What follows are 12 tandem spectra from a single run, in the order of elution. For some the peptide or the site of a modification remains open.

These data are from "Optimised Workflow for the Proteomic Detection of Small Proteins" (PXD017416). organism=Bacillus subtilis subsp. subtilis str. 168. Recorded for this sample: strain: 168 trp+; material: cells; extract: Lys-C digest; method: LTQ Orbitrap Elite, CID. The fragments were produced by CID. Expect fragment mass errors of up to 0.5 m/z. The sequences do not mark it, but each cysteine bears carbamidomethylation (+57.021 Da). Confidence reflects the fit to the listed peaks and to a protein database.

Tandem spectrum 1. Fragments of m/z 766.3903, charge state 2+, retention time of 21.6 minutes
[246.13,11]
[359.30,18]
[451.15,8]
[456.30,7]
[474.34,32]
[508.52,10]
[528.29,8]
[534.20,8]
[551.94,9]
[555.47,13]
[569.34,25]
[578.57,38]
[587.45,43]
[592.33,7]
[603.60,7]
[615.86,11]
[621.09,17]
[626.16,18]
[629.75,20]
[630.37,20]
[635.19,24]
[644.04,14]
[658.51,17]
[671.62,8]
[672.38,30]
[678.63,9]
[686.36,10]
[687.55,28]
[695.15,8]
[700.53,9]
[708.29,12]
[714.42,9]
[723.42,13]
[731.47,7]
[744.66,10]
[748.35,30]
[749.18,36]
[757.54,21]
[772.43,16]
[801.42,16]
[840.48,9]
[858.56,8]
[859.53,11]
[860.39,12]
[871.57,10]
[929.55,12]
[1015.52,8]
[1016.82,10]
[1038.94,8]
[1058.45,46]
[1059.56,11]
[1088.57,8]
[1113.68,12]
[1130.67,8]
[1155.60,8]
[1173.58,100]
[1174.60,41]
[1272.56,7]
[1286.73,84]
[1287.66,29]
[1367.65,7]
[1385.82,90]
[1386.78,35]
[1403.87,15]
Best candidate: ASGSVNREQEDIVK, confident
Molecular formula: C62H106N20O25 | Explained intensity: 59% | Protein match: PTS system glucose-specific EIICBA component (ptsG, P20166)
Marked peaks: y2 246.13; y3 359.30; y4-H2O 456.30; y4 474.34; b11++ 587.45; b12++ 644.04; b7 672.38; y12++ 687.55; y6-NH3 714.42; y6 731.47; precursor-H2O++ 757.54; b8 801.42; y7 860.39; b9 929.55; b10 1058.45; b10 isotope 1059.56; y9-NH3 1113.68; y9 1130.67; b11-H2O 1155.60; b11 1173.58; b11 isotope 1174.60; b12 1286.73; b12 isotope 1287.66; b13-H2O 1367.65; b13 1385.82; b13 isotope 1386.78

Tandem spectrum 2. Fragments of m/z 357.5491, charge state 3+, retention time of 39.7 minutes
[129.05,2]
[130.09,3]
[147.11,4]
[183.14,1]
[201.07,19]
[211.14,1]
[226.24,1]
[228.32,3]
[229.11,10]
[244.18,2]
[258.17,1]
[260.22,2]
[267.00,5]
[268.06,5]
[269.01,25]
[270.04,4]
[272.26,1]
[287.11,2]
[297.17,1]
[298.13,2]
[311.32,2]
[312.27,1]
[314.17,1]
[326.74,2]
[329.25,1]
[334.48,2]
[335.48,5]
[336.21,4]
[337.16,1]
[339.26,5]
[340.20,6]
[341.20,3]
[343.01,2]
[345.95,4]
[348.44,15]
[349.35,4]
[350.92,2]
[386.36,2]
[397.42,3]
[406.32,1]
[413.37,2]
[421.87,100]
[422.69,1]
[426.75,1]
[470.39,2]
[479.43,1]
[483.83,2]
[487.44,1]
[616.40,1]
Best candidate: DIARQNLLK, probable
Molecular formula: C46H83N15O14 | Explained intensity: 51% | Protein match: Probable glycine dehydrogenase (decarboxylating) subunit 1 (gcvPA, P54376)
Marked peaks: y1-NH3 130.09; y1 147.11; a2 201.07; b2 229.11; y6++ 386.36; y7++ 421.87

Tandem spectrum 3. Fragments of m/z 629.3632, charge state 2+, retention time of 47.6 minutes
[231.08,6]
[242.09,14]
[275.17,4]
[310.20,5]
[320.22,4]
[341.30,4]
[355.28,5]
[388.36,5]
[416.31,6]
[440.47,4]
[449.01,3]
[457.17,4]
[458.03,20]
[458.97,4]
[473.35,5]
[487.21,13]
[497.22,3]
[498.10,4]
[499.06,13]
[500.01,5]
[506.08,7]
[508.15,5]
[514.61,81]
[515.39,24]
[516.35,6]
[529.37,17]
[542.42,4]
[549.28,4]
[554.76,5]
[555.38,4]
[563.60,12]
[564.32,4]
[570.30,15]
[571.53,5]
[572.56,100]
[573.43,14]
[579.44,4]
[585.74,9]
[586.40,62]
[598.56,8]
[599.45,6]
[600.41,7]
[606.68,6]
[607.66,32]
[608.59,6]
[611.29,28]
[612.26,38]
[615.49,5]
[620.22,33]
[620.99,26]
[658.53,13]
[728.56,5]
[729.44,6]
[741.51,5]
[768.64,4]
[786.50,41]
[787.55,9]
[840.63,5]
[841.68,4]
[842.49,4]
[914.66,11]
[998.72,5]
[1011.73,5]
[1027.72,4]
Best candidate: TEIKQELRQL, confident
Molecular formula: C54H96N16O18 | Explained intensity: 32% | Protein match: 2,3,4,5-tetrahydropyridine-2,6-dicarboxylate N-acetyltransferase (dapH, O34981)
Marked peaks: b2 231.08; y3 416.31; y7++ 458.03; y8++ 514.61; y4 529.37; b5 600.41; precursor-H2O++ 620.22; y5 658.53; b6 729.44; y6 786.50; y6 isotope 787.55; b7 842.49; y7 914.66; b8 998.72; y8 1027.72

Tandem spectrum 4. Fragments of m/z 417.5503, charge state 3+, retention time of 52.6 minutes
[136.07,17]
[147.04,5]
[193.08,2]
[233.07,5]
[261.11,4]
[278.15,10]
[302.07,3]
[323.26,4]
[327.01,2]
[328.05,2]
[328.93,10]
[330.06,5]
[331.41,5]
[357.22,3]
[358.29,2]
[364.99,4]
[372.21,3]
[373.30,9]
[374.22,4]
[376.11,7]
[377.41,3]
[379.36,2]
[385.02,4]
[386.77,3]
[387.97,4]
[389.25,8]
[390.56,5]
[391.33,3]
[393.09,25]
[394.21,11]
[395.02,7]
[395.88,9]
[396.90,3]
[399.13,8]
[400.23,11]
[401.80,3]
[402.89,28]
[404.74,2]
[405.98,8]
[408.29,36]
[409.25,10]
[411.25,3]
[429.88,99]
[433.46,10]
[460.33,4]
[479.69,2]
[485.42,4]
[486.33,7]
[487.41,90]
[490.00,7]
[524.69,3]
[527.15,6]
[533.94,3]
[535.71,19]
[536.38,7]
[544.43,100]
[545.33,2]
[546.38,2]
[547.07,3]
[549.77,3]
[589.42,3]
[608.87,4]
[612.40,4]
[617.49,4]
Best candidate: YNDLREALEK, confident
Molecular formula: C54H87N15O19 | Explained intensity: 53% | Protein match: Elongation factor 4 (lepA, P37949)
Marked peaks: Imm-Y 136.07; y1 147.04; b2 278.15; y6++ 373.30; y3 389.25; b3 393.09; y7++ 429.88; y4 460.33; y8++ 487.41; y9++ 544.43; y5 589.42

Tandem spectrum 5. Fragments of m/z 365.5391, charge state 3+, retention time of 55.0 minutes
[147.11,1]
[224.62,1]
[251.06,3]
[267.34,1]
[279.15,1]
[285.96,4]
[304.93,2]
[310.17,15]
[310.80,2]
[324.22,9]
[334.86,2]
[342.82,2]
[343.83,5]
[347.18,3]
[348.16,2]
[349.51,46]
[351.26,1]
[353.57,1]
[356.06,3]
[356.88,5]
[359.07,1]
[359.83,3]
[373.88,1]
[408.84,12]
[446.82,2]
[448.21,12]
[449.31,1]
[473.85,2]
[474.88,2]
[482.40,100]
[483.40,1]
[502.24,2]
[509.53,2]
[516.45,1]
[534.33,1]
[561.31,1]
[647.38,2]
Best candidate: MFRVLVSDK, confident
Molecular formula: C49H83N13O13S | Explained intensity: 69% | Protein match: D-3-phosphoglycerate dehydrogenase (serA, P35136)
Marked peaks: a2 251.06; b5++ 324.22; y3 349.51; precursor-H2O+++ 359.83; y4 448.21; y4 isotope 449.31; y8++ 482.40; b5 647.38

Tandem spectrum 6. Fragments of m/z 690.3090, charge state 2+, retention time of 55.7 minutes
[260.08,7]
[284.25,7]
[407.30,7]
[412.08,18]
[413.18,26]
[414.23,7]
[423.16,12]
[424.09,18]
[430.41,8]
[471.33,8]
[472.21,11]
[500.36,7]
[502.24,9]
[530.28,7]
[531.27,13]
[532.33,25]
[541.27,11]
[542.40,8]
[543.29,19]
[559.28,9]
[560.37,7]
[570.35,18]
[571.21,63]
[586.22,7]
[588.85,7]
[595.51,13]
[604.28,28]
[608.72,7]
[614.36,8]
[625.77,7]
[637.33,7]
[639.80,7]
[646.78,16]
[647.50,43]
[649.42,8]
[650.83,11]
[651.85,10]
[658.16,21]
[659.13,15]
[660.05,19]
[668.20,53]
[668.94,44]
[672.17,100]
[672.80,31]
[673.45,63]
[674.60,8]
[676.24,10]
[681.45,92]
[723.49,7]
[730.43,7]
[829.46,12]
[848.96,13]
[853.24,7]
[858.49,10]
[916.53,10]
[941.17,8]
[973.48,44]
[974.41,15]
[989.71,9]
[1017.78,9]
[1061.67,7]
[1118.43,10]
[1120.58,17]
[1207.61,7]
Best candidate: TASFGSGDYSYPK, confident
Molecular formula: C62H86N14O22 | Explained intensity: 22% | Protein match: Flavodoxin (J5227_11525, A0A8I1WGV4)
Marked peaks: b3 260.08; y11++ 604.28; y12++ 639.80; precursor-H2O++ 681.45; b8 723.49; y7 829.46; y8 916.53; y9 973.48; y9 isotope 974.41; b11-H2O 1118.43; y10 1120.58; y11 1207.61

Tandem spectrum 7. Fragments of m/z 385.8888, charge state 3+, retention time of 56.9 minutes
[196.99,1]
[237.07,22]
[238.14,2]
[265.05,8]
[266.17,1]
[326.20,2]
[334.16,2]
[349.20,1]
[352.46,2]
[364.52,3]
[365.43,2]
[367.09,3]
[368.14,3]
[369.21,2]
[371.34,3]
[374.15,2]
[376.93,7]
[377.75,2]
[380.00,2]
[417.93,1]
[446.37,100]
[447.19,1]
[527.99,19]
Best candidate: TYGGRLTFLK, likely
Marked peaks: a2 237.07; b2 265.05; y8++ 446.37; y9++ 527.99

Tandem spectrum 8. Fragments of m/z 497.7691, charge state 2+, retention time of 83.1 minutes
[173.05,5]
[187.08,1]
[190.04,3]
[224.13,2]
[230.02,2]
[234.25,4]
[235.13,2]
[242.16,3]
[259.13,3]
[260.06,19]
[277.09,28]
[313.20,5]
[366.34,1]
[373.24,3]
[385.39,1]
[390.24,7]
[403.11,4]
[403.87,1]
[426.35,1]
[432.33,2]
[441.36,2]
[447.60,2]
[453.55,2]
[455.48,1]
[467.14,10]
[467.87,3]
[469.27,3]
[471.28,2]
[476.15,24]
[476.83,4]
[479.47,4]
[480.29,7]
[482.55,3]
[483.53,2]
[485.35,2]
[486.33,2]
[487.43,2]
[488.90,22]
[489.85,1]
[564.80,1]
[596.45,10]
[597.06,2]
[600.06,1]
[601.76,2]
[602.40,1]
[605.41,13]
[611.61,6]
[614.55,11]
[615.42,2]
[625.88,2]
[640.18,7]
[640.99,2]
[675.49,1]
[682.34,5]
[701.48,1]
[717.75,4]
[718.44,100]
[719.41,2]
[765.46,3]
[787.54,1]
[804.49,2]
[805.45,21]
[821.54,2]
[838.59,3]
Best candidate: unidentified

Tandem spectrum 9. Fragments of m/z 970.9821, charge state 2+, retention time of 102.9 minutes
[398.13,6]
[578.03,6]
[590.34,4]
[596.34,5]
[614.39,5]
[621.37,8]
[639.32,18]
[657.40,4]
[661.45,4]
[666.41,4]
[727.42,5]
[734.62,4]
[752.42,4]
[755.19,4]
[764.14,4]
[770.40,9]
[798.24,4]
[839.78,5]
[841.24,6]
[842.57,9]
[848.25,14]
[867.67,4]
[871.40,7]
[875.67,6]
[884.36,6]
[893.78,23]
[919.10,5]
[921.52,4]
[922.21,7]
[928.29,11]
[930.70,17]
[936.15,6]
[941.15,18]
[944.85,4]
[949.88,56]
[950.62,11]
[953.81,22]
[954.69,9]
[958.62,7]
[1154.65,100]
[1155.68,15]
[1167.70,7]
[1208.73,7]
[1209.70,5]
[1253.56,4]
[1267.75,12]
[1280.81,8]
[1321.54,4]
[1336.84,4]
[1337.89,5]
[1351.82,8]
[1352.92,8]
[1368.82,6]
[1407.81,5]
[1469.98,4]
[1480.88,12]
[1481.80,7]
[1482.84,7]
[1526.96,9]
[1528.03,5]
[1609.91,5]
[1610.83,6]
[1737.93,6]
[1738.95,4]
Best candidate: VFTWAQYDRIAEEQGK, probable
Molecular formula: C88H129N23O27 | Explained intensity: 22% | Protein match: Isocitrate dehydrogenase [NADP] (icd, P39126)
Marked peaks: y5 590.34; y6 661.45; y14++ 848.25; y15++ 921.52; y8 930.70; b9 1167.70; y10 1208.73; y10 isotope 1209.70; b10 1280.81; y11 1336.84; b11 1351.82; b11 isotope 1352.92; y12 1407.81; b12 1480.88; b12 isotope 1481.80; b13 1609.91; b13 isotope 1610.83; b14 1737.93; b14 isotope 1738.95

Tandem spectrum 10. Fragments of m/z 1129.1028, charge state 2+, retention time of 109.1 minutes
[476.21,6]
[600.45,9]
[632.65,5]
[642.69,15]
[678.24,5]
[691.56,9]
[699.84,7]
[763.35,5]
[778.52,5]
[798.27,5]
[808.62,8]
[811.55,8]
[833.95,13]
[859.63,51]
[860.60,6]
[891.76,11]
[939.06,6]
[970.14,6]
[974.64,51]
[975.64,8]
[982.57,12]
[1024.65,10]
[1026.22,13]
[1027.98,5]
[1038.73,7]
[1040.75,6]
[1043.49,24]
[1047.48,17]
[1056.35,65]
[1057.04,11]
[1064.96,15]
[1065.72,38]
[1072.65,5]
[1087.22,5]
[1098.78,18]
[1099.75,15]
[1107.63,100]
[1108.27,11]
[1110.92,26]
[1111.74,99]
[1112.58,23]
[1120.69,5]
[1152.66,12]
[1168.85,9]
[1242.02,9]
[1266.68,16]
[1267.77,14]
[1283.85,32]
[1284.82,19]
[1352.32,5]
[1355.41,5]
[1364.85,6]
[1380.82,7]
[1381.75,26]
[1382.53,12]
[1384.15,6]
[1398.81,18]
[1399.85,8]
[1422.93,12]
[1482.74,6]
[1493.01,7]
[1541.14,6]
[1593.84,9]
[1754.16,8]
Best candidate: unassigned

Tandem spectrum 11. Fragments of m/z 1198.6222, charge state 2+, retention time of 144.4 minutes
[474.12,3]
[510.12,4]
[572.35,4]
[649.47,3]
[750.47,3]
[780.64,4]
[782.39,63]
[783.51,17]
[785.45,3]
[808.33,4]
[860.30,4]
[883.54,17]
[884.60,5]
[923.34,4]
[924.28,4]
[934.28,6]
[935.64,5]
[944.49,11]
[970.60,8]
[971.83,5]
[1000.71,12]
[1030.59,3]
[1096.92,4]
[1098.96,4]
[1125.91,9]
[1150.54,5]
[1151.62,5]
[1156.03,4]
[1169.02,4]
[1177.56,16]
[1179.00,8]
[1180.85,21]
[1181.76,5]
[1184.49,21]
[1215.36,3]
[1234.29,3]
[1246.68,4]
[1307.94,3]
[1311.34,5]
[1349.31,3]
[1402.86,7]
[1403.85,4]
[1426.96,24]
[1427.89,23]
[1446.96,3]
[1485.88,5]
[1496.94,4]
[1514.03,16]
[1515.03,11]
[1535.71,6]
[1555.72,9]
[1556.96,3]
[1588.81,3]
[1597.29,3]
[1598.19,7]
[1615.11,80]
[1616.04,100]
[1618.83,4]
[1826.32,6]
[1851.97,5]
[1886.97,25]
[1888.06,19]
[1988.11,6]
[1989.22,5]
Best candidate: VLAIIPSNGERYLSTPLYQFD, probable
Molecular formula: C111H170N26O33 | Explained intensity: 53% | Protein match: Cysteine synthase (cysK, P37887)
Marked peaks: y4 572.35; a8 780.64; y6 782.39; y6 isotope 783.51; y7 883.54; y7 isotope 884.60; y8 970.60; y17++ 1000.71; y10 1246.68; y11 1402.86; y11 isotope 1403.85; b13 1426.96; b13 isotope 1427.89; a14 1485.88; b14-NH3 1496.94; b14 1514.03; b14 isotope 1515.03; y13 1588.81; b15-NH3 1598.19; b15 1615.11; y16 1886.97; y16 isotope 1888.06; b18 1988.11; b18 isotope 1989.22

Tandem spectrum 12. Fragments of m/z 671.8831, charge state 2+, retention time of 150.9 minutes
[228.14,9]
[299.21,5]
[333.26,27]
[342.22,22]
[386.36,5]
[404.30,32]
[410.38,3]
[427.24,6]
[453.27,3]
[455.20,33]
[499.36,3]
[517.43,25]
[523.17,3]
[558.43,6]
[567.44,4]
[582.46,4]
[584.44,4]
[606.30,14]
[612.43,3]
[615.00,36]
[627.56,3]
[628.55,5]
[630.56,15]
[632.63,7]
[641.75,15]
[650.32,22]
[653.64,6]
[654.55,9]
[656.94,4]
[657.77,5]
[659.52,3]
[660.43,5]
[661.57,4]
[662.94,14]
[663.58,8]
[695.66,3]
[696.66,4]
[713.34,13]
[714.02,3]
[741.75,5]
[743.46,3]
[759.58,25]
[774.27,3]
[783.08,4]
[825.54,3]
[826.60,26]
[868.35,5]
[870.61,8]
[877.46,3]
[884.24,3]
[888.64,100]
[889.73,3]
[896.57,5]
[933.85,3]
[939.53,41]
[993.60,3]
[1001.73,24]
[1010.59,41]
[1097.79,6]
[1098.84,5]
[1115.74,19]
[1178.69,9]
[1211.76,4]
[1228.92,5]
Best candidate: unidentified